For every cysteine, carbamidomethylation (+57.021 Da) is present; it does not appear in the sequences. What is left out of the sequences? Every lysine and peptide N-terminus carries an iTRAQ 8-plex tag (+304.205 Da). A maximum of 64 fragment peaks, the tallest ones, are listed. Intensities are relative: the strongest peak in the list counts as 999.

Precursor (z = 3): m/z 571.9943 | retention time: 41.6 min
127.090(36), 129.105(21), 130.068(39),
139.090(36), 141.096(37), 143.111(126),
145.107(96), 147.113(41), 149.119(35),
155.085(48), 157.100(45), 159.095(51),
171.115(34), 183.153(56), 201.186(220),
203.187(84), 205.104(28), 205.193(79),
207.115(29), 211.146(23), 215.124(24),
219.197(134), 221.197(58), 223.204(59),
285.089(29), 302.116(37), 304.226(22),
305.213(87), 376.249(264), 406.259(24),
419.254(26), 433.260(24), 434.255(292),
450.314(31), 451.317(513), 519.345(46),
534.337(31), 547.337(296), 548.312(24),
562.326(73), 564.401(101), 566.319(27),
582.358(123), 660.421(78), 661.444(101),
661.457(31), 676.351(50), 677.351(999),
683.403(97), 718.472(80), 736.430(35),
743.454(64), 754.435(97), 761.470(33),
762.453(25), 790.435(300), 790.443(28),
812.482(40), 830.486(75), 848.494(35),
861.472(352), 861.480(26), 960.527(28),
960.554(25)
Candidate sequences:
#1 AWDIAVATMK, 0.99
Mods: only the fixed ones
Error: -7.8 ppm
Share of listed intensity explained: 41%
Cleavages seen: 9 of 9
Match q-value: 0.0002
Protein match: peptidylprolyl isomerase (FKBP4, A0ABI7Z705)
Residues: 89-98
Organism: Felis catus
Fragment matches: 159.095 [imm(W)] | 305.213 [whole tag] | 376.249 [b1] | 451.317 [y1] | 534.337 [a2] | 562.326 [b2] | 566.319 [precursor-NH3^3] | 582.358 [y2] | 677.351 [b3] | 683.403 [y3] | 736.430 [y4-H2O] | 754.435 [y4] | 790.443 [b4] | 861.480 [b5] | 960.554 [b6]

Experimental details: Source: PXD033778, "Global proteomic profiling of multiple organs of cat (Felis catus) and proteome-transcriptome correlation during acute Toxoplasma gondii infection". Material from Felis catus was analysed. Cats were orally infected with Toxoplasma gondii PRU cysts or given PBS, and six organs were harvested on day 7 post-infection. iTRAQ 8-plex proteomics compared infected and control cats in each organ. Cleavage enzyme: trypsin. Mass spectrometer used: TripleTOF 5600.